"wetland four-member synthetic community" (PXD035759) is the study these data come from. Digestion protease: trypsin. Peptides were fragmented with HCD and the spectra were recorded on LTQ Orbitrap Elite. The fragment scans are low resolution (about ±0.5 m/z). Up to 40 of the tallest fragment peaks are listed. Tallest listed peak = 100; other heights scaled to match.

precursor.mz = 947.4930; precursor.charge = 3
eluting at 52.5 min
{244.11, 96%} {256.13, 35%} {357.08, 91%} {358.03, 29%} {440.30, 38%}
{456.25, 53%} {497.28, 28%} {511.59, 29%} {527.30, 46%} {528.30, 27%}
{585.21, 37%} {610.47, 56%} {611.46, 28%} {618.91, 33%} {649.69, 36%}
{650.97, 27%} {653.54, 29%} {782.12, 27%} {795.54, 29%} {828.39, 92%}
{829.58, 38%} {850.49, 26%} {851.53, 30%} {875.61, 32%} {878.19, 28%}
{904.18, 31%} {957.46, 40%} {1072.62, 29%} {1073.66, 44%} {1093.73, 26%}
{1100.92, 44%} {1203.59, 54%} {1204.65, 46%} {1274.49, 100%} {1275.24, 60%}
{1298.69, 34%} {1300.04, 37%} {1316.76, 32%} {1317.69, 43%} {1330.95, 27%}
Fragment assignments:
| m/z | ion |
|---|---|
| 244.11 | y2 +PK |
| 828.39 | y8 |
| 957.46 | y9 +E |
| 1072.62 | y10 +D |
| 1203.59 | y11 +M |
| 1316.76 | y12 +I |
| 878.19 | y16(2+) |
| 256.13 | b3 +LAA |
| 440.30 | b5 +IA |
| 610.47 | b7 +AV |
| 1298.69 | b13 |
| 649.69 | b13(2+) |
| 611.46 | b7+i |
| 1204.65 | y11+i |
Sequences that fit:
1. LAAIAAVISM(ox)EPDILIMDEPTASLDPK	confident
Mods: oxidation on M10 | Theoretical neutral mass: 2839.4599 Da | Error: -1.0 ppm | Intensity explained: 39% | Backbone bonds with an ion: 11 of 26 | Stretches of unproven order: L1-A3, I4-A5, A6-V7, I8-E11, P12-D13, P20-D25, P26-K27